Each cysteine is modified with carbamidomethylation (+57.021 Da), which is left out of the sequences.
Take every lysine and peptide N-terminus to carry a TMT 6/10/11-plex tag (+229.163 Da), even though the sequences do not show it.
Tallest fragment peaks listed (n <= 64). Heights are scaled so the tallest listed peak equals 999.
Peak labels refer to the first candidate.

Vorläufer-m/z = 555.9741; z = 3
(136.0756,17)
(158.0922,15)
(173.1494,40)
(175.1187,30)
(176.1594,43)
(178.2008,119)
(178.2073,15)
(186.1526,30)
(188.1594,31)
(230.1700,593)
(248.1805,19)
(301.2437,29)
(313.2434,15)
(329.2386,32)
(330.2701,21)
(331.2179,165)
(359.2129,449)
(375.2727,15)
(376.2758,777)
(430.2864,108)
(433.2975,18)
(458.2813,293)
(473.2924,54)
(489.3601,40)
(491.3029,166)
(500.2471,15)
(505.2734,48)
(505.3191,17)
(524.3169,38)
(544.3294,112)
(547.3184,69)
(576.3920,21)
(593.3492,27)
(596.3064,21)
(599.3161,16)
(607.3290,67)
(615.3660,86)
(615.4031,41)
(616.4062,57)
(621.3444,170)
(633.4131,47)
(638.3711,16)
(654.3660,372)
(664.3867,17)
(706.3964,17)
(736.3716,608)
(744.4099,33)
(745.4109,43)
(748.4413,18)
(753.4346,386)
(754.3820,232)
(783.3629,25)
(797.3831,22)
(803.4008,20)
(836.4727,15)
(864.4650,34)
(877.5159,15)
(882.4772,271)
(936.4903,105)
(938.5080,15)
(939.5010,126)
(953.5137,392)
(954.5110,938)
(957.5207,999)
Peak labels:
tag ion 230.1700
y1 376.2758
b3 473.2924
y2 489.3601
b4 544.3294
y3 576.3920
b5 615.3660
y4-H2O 615.4031
y4 633.4131
b6 744.4099
y5 748.4413
Best match: ATAAAESSDGSIK, 0.85; alternatively another sequence or form, 0.15
Modified residues: only the fixed ones | Elemental formula: C64[13C]8H122N16[15N]2O26 | Theoretical neutral mass: 1664.8987 Da | Matched intensity: 21% | Residues the ladder does not order: A1-A3

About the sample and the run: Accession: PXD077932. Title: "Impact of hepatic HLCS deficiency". Source species: Mus musculus. Experimental condition: run type: fraction series; material: liver; genotype: Hlcs floxed; time: 24 h fasted; tmt mix: eGFP-injected control and iCre-injected Hlcs liver knockout; fraction: 17. Digestion protease: trypsin. The instrument in this experiment was Orbitrap Fusion Lumos; ions were fragmented by HCD.